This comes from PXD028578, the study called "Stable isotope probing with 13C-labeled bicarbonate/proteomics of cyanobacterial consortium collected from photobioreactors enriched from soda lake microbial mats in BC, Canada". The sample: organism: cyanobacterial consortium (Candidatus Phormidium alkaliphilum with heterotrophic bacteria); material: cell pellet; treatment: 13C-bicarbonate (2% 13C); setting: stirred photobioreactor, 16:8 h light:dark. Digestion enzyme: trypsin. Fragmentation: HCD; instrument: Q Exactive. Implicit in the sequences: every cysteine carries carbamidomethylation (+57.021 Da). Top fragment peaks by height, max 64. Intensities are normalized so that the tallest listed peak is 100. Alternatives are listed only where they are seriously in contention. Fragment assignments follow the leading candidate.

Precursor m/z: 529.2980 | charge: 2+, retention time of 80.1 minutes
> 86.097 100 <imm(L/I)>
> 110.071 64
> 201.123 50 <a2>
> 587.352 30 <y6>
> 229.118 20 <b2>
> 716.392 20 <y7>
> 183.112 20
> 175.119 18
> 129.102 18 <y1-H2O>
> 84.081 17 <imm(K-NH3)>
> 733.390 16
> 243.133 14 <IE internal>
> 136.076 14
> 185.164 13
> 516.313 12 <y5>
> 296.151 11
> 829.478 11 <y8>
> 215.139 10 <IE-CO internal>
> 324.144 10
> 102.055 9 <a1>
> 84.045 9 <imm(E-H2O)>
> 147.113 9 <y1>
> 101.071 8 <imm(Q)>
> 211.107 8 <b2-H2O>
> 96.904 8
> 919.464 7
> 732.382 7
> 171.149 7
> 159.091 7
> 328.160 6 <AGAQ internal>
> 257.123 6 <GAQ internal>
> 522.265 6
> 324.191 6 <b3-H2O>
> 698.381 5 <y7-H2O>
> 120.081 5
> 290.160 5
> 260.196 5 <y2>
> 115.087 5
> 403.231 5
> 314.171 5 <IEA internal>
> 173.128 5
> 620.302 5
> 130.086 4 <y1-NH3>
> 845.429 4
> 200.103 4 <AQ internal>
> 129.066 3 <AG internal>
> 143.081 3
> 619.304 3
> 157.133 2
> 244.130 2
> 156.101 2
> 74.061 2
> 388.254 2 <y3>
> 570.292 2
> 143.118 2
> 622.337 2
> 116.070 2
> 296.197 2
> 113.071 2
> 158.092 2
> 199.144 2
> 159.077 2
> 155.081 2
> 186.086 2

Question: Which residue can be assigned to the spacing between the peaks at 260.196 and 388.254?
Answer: Peak-to-peak difference 128.058; matches glutamine (Q), residue mass 128.059.

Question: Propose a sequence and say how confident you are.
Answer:
* EVIEAGAQLK (very strong, 99%)

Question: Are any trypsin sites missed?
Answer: The peptide contains none.

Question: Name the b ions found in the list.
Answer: b2.

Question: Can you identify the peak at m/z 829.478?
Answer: m/z 829.478 is labelled y8, which refers to the last 8 residues (IEAGAQLK), charge 1+.

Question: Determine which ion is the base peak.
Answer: At m/z 86.097 the ion is imm(L/I), which denotes the immonium ion of leucine or isoleucine.